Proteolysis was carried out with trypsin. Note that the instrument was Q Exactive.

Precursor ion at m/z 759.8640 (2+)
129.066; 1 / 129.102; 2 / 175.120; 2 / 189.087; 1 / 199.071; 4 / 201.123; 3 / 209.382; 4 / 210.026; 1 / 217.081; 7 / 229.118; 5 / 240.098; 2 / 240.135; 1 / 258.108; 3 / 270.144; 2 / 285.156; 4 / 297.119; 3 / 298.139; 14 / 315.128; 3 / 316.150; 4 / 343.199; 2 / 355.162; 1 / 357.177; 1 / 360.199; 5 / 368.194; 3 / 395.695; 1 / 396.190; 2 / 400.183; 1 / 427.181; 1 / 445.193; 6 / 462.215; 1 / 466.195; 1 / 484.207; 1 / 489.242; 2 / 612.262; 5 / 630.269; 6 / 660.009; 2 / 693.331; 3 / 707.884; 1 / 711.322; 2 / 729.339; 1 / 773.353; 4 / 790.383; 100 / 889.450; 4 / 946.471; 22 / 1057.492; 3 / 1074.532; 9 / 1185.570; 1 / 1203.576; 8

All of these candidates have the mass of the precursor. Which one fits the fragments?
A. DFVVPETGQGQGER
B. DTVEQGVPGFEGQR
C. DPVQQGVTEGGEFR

Answer: B, DTVEQGVPGFEGQR.

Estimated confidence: very strong, 99%
Interpreted peaks:
175.120 y1
189.087 a2
199.071 b2-H2O
201.123 internal TV
217.081 b2
229.118 internal VE
240.098 internal EQ-H2O
258.108 internal EQ
285.156 internal QGV
297.119 internal EQG-H2O
298.139 b3-H2O
315.128 internal EQG
316.150 b3
357.177 internal VEQ
360.199 y3
395.695 y7^2
427.181 b4-H2O
445.193 b4
489.242 y4
612.262 b6-H2O
630.269 b6
693.331 y6
729.339 b7
773.353 y7-NH3
790.383 y7
889.450 y8
946.471 y9
1074.532 y10
1185.570 y11-H2O
1203.576 y11